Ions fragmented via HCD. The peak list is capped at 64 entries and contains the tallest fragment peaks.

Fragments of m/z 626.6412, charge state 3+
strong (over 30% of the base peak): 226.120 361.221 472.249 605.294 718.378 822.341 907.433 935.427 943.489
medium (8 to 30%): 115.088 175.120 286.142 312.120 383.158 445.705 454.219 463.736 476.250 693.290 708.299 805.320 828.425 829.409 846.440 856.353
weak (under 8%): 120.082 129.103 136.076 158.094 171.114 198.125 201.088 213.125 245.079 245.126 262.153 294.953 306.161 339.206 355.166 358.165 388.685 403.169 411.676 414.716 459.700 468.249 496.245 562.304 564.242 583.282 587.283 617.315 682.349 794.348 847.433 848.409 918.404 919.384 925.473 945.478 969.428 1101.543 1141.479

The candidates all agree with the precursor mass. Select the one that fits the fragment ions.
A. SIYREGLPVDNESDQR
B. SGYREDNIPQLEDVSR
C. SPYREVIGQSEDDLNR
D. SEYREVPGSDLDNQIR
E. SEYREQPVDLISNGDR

Which one? B, SGYREDNIPQLEDVSR.

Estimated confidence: secure, 99%
What each peak is:
* 175.120 = y1
* 262.153 = y2
* 361.221 = y3
* 476.250 = y4
* 605.294 = y5
* 718.378 = y6
* 846.440 = y7
* 943.489 = y8
* 472.249 = y8^2
* 708.299 = b6
* 822.341 = b7
* 411.676 = b7^2
* 935.427 = b8
* 158.094 = y1-NH3
* 245.126 = y2-NH3
* 587.283 = y5-H2O
* 828.425 = y7-H2O
* 829.409 = y7-NH3
* 414.716 = y7-H2O^2
* 925.473 = y8-H2O
* 463.736 = y8-NH3^2
* 805.320 = b7-NH3
* 918.404 = b8-NH3
* 459.700 = b8-NH3^2
* 794.348 = a7
* 907.433 = a8
* 198.125 = int. PQ-CO
* 226.120 = int. PQ
* 245.079 = int. ED
* 339.206 = int. IPQ
* 358.165 = int. LED
* 468.249 = int. PQLE
* 564.242 = int. YRED
* 682.349 = int. PQLEDV
* 136.076 = immonium Y